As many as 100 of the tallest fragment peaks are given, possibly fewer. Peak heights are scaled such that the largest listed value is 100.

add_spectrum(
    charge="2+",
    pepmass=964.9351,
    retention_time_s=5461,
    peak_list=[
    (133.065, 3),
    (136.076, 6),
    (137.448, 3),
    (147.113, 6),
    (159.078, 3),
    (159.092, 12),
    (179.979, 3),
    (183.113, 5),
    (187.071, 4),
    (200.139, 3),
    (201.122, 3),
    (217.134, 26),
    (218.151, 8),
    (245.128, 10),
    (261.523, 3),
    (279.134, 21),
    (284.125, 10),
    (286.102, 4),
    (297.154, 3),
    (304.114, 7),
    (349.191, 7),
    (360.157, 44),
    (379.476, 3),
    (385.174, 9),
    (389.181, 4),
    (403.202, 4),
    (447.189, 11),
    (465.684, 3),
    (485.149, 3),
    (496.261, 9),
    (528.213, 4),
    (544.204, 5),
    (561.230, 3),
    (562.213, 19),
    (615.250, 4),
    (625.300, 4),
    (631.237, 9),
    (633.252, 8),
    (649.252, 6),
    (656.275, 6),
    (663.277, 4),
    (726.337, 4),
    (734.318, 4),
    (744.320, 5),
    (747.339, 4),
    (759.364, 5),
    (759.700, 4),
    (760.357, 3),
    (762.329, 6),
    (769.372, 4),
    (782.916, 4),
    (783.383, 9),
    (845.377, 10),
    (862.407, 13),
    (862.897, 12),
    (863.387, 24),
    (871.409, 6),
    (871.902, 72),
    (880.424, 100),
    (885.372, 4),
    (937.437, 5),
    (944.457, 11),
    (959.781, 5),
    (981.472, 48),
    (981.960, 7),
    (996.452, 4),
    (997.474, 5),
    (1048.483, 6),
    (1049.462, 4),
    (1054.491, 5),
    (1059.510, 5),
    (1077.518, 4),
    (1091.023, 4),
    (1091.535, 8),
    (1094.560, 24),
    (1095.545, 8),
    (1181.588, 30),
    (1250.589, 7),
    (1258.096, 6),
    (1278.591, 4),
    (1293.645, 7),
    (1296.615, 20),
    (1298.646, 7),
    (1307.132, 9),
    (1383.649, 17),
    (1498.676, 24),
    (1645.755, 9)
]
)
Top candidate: GEPFDSN(deam)SITPGTEFMAK
P(correct): 99%
Formula: C84H125N19O31S | Precursor error: +2.4 ppm | Bond coverage: 14 of 17 | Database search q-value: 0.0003 | From protein: 5'-3' exoribonuclease 1 (XRN1, P22147) | Species: Saccharomyces cerevisiae
Interpreted peaks:
147.11,y1
159.08,a2
187.07,b2
200.14,y2-H2O
201.12,y2-NH3
217.13,int. PF-CO
218.15,y2
245.13,int. PF
284.13,b3
349.19,y3
360.16,int. PFD
385.17,int. PGTE
447.19,int. PFDS
496.26,y4
528.21,b5-H2O
562.21,int. PFDSN(deam)
625.30,y5
633.25,b6
649.25,int. PFDSN(deam)S
663.28,int. PGTEFM
862.41,y8-H2O
862.90,y16-H2O++
871.90,y16++
880.42,y8
981.47,y9
1094.56,y10
1181.59,y11
1296.62,y12
1383.65,y13
1498.68,y14
1645.76,y15

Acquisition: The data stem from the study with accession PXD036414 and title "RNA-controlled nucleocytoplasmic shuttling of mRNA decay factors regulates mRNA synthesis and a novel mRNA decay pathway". Taxonomy: Saccharomyces cerevisiae. Peptides were generated by digestion with trypsin. Instrument used: Q Exactive. Fragmentation used: HCD.